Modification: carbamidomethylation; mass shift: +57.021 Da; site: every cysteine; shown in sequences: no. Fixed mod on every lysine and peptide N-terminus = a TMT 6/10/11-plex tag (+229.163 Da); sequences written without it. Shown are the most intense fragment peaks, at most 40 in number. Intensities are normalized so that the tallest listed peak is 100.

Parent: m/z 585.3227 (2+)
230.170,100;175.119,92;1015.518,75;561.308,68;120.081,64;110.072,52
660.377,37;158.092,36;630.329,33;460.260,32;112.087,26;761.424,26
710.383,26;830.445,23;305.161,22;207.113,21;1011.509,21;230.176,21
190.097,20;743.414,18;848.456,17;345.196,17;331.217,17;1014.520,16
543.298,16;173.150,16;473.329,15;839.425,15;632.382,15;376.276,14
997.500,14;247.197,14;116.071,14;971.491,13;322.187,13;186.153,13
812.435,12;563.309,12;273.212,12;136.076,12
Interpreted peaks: y1+ at 175.119; y2+ at 322.187; y6+ at 710.383; y7+ at 839.425; b1+ at 331.217; b2+ at 460.260; b3+ at 561.308; b4+ at 660.377; b5+ at 761.424; b6+ at 848.456; y1-NH3+ at 158.092; y2-NH3+ at 305.161; b3-H2O+ at 543.298; b5-H2O+ at 743.414; b6-H2O+ at 830.445; a4+ at 632.382; Imm-R-NH3 at 112.087; Imm-F at 120.081; whole tag at 230.170
ID: TETVTSFR, probability 99%
Modified residues: only the fixed ones
Formula: C48[13C]4H85N12[15N]O17
Error: +1.5 ppm
Backbone bonds with an ion: 7 of 7
Protein: DNA-dependent protein kinase catalytic subunit (PRKDC, P78527)
Location: 3865-3872
Neutral mass: 1168.631 Da
Residues the ladder does not order: none

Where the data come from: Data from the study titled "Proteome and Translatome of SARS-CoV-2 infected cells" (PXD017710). The biological source of the sample is Homo sapiens. Recorded for this sample: run type: fraction series; material: cells; fraction: 3. Protein cleavage by trypsin. Note that the data were acquired on Q Exactive HF with HCD fragmentation.